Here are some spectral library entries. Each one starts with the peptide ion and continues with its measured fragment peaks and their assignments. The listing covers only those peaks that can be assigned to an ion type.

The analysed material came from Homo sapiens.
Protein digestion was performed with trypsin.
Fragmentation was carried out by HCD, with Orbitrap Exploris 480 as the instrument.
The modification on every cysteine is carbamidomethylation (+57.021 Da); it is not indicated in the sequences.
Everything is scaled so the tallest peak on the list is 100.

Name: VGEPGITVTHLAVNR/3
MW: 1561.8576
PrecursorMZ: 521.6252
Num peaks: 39
110.071 10 Imm-H
127.086 5 internal PG-CO
129.102 13 a2
155.081 16 internal PG
157.097 29 b2
157.133 7 internal LA-CO
159.076 5 internal GE-CO
173.128 10 internal TV-CO
175.119 6 y1
185.128 5 internal LA
187.070 8 internal GE
187.143 5 internal IT-CO
201.123 5 internal TV
215.139 3 internal IT
268.165 9 internal PGI
286.139 13 b3
289.163 5 y2
355.207 6 y6²⁺
369.211 7 internal PGIT
405.733 8 y7²⁺
426.581 41 y12³⁺
455.268 4 y8²⁺
459.265 17 y4
468.282 4 internal PGITV
505.788 29 y9²⁺
562.331 8 y10²⁺
572.349 16 y5
590.842 27 y11²⁺
630.365 6 y12-H2O²⁺
630.858 6 y12-NH3²⁺
639.368 100 y12²⁺
694.881 4 b14²⁺
695.374 4 y13-NH3²⁺
709.409 18 y6
723.890 4 y14-NH3²⁺
732.403 9 y14²⁺
810.454 29 y7
909.520 11 y8
1010.570 22 y9
Reliability: 0.99

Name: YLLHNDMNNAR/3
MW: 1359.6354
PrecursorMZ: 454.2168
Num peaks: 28
110.071 17 Imm-H
136.075 100 Imm-Y
175.118 6 y1
223.154 5 internal LH-CO
246.155 6 y2
249.158 30 a2
251.149 18 internal LH
252.109 3 internal HN
360.197 13 y3
364.231 6 internal LLH
365.191 3 internal LHN
367.135 5 internal HND
378.686 4 b6²⁺
457.212 5 y4-NH3
474.239 28 y4
477.695 11 y8-NH3²⁺
480.217 8 internal LHND
486.207 46 y8²⁺
534.235 7 y9-NH3²⁺
542.747 18 y9²⁺
590.779 4 y10-NH3²⁺
599.291 15 y10²⁺
605.278 10 y5
720.303 9 y6
756.366 12 b6
817.323 8 y7-NH3
834.346 35 y7
971.397 5 y8
Reliability: 0.99

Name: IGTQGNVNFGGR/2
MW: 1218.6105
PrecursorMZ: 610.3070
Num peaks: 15
171.113 15 b2
244.165 63 a3
289.162 12 y3
436.231 15 y4
474.734 9 y9²⁺
516.258 9 y10-H2O²⁺
544.762 13 y11-H2O²⁺
550.271 39 y5
601.307 15 p-H2O²⁺
649.335 18 y6
763.380 19 y7
820.404 100 y8
931.442 13 y9-NH3
948.465 29 y9
1106.536 33 y11
Reliability: 0.90